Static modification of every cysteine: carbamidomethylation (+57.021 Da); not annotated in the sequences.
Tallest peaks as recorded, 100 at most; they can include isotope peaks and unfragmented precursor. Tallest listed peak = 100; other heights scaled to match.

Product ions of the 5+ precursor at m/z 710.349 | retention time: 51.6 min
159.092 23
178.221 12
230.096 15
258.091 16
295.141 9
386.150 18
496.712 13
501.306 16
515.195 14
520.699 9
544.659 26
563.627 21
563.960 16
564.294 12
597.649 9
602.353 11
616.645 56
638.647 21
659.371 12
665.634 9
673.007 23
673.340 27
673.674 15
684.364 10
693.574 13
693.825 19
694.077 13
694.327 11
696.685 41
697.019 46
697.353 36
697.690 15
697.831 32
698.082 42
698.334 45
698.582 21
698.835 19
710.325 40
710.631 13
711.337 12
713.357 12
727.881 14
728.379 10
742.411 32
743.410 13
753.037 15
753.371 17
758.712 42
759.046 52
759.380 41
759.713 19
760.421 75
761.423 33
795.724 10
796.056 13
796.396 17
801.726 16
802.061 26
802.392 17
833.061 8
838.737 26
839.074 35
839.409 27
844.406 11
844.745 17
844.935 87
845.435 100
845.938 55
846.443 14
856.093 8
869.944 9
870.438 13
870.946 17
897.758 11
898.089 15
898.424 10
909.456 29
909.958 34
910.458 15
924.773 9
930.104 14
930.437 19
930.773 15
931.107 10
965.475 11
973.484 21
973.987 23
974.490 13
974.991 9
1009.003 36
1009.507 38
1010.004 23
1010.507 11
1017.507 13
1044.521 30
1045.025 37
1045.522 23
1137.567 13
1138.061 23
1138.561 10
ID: KATTVTGTPCQEWAAQEPHSHRIFTPETNPR - 0.99
Elemental formula: C153H235N47O49S
Monoisotopic mass: 3546.7062 Da
Share of listed intensity explained: 70%
Bonds covered: 16 of 30
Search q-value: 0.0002
Residues the ladder does not order: K1-V5, P18-H19, H21-T25, P26-R31
Annotation:
ion	m/z
y6	713.357
y11^2	684.364
y12^2	727.881
y14^2	844.935
y14^3	563.627
y15^2	909.456
y16^2	973.484
y17^2	1009.003
y17^3	673.007
y18^2	1044.521
y18^3	696.685
y19^2	1137.567
y19^3	758.712
y20^3	801.726
y21^3	844.406
y22^3	897.758
y23^3	930.104
b5	501.306
b6	602.353
b7	659.371
b8	760.421
b10	1017.507
b8-H2O	742.411
internal PC-CO	230.096
internal PC	258.091
internal PCQ	386.150
internal PCQE	515.195
immonium W	159.092
y14^3 iso1	563.960
y14^3 iso2	564.294
y17^3 iso1	673.340
y17^3 iso2	673.674
y18^3 iso1	697.019
y18^3 iso2	697.353
y18^3 iso3	697.690
y12^2 iso1	728.379
b8-H2O iso1	743.410
y19^3 iso1	759.046
y19^3 iso2	759.380
y19^3 iso3	759.713
b8 iso1	761.423
y20^3 iso1	802.061
y20^3 iso2	802.392
y21^3 iso1	844.745
y14^2 iso1	845.435
y14^2 iso2	845.938
y14^2 iso3	846.443
y22^3 iso1	898.089
y22^3 iso2	898.424
y15^2 iso1	909.958
y15^2 iso2	910.458
y23^3 iso1	930.437
y23^3 iso2	930.773
y23^3 iso3	931.107
y16^2 iso1	973.987
y16^2 iso2	974.490
y16^2 iso3	974.991
y17^2 iso1	1009.507
y17^2 iso2	1010.004
y17^2 iso3	1010.507
y18^2 iso1	1045.025
y18^2 iso2	1045.522
y19^2 iso1	1138.061
y19^2 iso2	1138.561

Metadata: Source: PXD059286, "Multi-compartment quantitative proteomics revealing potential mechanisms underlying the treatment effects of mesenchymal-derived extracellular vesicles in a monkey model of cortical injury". The sample derives from Macaca mulatta. Proteins were digested with trypsin. MS/MS on Orbitrap Fusion Lumos, fragmentation by HCD.